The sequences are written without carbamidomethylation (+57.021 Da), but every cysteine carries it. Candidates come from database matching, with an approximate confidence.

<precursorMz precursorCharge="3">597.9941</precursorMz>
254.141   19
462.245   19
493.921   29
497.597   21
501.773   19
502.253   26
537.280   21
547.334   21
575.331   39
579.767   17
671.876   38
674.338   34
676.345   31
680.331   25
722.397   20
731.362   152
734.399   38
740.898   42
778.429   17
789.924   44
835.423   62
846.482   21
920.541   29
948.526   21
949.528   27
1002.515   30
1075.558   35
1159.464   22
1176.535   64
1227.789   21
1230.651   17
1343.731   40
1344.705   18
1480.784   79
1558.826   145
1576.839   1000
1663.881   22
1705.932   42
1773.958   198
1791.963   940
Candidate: SKPHLNIGTIGHVD[Dehydrated]HGK [very weak, 30%]
Fragment ions: 462.245 PHLN internal, 537.280 y5, 575.331 PHLNI internal, 674.338 y6, 731.362 y7, 948.526 b9, 1002.515 y10, 1558.826 y15-H2O, 1576.839 y15, 1791.963 p

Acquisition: The biological material was derived from Flavobacterium johnsoniae. Protease: trypsin. Analysis was carried out on timsTOF Pro.